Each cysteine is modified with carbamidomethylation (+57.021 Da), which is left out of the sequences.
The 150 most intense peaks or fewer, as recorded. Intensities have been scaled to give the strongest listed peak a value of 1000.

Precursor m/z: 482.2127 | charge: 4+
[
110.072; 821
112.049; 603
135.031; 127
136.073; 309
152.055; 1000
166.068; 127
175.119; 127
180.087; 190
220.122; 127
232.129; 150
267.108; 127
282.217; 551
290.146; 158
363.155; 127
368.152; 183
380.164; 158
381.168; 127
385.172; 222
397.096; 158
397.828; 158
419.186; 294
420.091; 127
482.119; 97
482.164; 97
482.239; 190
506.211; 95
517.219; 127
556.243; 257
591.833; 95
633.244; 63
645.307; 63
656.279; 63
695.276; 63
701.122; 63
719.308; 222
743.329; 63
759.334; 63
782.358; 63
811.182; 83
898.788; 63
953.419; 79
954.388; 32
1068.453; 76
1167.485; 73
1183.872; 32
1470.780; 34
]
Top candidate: HQHNQNVDAYYHEDR
P(correct): 99%
Alternative assignments: none close
Mods: none
Share of listed intensity explained: 37%
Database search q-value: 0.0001
Order not fixed by the main ion series: H1-N4, Q5-N6, A9-Y10
Marked peaks: 110.072 = imm. H; 136.073 = imm. Y; 419.186 = y3; 556.243 = y4; 385.172 = b3-H2O; 719.308 = y5; 290.146 = y2; 380.164 = b6++; 175.119 = y1; 517.219 = b4; 953.419 = y7; 1068.453 = y8; 1167.485 = y9; 759.334 = b6

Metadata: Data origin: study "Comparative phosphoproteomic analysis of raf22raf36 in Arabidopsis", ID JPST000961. This sample is of Arabidopsis thaliana origin. The proteins were cleaved with trypsin. For these measurements the instrument was TripleTOF 5600.